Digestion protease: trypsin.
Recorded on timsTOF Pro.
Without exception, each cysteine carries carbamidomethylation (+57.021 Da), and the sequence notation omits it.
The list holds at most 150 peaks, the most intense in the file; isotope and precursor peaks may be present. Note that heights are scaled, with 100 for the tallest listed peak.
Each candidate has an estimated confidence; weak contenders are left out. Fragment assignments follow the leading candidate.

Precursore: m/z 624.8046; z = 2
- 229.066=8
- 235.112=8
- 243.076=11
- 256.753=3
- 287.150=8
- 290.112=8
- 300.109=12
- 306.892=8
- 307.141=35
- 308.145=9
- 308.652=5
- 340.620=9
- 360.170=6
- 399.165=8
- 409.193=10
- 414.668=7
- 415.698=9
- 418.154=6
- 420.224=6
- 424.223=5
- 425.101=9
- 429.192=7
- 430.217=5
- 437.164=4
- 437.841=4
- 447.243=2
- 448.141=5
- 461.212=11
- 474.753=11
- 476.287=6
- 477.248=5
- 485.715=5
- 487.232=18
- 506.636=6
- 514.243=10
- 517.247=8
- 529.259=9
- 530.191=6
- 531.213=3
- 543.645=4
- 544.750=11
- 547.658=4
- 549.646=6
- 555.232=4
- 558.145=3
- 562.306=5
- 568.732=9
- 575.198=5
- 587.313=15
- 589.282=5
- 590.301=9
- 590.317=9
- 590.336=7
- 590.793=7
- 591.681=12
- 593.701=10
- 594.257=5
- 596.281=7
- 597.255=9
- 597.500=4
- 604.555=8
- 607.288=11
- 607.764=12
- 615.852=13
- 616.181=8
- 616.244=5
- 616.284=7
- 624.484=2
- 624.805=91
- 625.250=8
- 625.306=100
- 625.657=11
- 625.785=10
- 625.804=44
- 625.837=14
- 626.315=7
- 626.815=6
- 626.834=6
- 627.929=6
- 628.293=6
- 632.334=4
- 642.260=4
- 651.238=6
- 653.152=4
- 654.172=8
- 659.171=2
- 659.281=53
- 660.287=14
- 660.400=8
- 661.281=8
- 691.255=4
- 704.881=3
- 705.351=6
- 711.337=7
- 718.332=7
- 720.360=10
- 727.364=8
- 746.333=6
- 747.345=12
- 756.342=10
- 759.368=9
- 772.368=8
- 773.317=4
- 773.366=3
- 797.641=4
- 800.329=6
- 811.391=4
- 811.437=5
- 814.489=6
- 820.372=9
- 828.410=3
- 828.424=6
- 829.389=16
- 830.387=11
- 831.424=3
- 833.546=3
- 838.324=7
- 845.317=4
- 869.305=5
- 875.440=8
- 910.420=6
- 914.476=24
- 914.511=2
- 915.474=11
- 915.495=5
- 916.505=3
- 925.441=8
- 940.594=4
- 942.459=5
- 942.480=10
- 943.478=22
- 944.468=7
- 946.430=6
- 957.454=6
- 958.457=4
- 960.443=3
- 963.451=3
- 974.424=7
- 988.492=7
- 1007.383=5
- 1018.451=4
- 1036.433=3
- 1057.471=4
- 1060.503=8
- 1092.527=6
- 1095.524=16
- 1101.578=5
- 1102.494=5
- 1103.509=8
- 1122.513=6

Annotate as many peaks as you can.
307.141,y2 +CK
420.224,y3 +I
477.248,y4 +G
590.336,y5 +I
705.351,y6 +D
1092.527,y9 +CLN
430.217,b3 +RCL
659.281,b5 +ND
772.368,b6 +I
829.389,b7 +G
942.480,b8 +I
1102.494,b9 +C
290.112,y2-NH3
287.150,y5-NH3++
914.476,y8-H2O
300.109,b2-NH3
642.260,b5-NH3
811.391,b7-H2O
925.441,b8-NH3
616.284,prec-NH3++
624.805,prec++
308.145,y2 iso1
625.306,prec++ iso1
625.804,prec++ iso2
660.287,b5 iso1
773.366,b6 iso1
830.387,b7 iso1
915.474,y8-H2O iso1

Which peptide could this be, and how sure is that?
RCLNDIGICK
Confidence in the match: near certain, 99%

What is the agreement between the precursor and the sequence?
That is an error of -13.5 ppm, since the calculated m/z is 624.8130.